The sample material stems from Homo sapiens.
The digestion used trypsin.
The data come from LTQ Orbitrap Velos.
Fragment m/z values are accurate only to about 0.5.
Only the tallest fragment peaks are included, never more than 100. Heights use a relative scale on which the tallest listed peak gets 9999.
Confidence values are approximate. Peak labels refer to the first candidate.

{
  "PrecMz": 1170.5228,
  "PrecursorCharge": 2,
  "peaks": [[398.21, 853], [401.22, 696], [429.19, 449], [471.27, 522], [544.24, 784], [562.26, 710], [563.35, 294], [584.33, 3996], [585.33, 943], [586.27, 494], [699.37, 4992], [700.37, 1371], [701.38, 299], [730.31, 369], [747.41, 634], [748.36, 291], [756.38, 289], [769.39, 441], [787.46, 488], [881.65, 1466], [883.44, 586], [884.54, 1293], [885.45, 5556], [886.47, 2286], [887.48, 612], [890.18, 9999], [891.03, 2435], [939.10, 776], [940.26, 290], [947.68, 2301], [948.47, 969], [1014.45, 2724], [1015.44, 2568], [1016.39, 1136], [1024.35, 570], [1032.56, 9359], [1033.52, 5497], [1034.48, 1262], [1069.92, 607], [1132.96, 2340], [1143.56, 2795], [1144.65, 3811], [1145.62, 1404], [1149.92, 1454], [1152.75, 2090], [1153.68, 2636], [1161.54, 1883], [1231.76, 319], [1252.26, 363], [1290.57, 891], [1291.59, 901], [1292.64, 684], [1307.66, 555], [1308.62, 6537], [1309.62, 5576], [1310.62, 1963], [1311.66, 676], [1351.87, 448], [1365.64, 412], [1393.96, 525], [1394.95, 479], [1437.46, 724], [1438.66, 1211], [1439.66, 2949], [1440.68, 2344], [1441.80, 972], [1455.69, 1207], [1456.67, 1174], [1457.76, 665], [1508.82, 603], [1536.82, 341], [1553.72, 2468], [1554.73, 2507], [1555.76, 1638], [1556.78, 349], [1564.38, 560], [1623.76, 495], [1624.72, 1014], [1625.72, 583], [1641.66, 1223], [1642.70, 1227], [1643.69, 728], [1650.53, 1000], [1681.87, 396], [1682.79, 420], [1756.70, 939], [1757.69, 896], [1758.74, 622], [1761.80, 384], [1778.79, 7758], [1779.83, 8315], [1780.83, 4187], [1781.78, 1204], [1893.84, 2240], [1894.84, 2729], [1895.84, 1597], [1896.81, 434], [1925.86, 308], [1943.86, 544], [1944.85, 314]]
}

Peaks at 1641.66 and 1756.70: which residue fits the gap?
Gap of 115.04 observed, consistent with residue mass 115.03 for aspartate (D).

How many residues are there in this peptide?
A total of 19 residues.

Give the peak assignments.
398.21 (y4), 429.19 (b4-H2O), 544.24 (b5-H2O), 562.26 (b5), 563.35 (b5 iso1), 584.33 (y5), 585.33 (y5 iso1), 699.37 (y6), 700.37 (y6 iso1), 769.39 (b7-H2O), 787.46 (b7), 883.44 (b8-H2O), 884.54 (b8-NH3), 885.45 (y7), 886.47 (y7 iso1), 890.18 (y14^2), 947.68 (y15^2), 1014.45 (b9-H2O), 1032.56 (y8), 1033.52 (y8 iso1), 1143.56 (y9-H2O), 1290.57 (b11-H2O or y10-H2O), 1291.59 (b11-NH3 or y10-NH3), 1308.62 (y10), 1309.62 (y10 iso1), 1438.66 (b12-NH3), 1439.66 (y11), 1440.68 (y11 iso1), 1455.69 (b12), 1456.67 (b12 iso1), 1553.72 (y12), 1554.73 (y12 iso1), 1623.76 (b13-H2O), 1624.72 (b13-NH3), 1625.72 (b13-NH3 iso1), 1641.66 (b13), 1642.70 (b13 iso1), 1681.87 (y13), 1682.79 (y13 iso1), 1756.70 (b14), 1757.69 (b14 iso1), 1761.80 (y14-NH3), 1778.79 (y14), 1779.83 (y14 iso1), 1893.84 (y15), 1894.84 (y15 iso1), 1925.86 (b15-NH3)

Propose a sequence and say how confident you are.
* EFGIDPQNMFEFWDWVGGR[Label:13C(6)15N(4)] 99%

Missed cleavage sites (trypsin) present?
No, none.

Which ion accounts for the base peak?
The peak at m/z 890.18 is y14^2: the last 14 residues (PQNMFEFWDWVGGR), charge 2+.

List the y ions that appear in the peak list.
y4, y5, y6, y7, y8, y10, y11, y12, y13, y14 and y15.

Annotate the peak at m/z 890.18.
The peak at m/z 890.18 is the ion y14^2, which here means the last 14 residues (PQNMFEFWDWVGGR), charge 2+.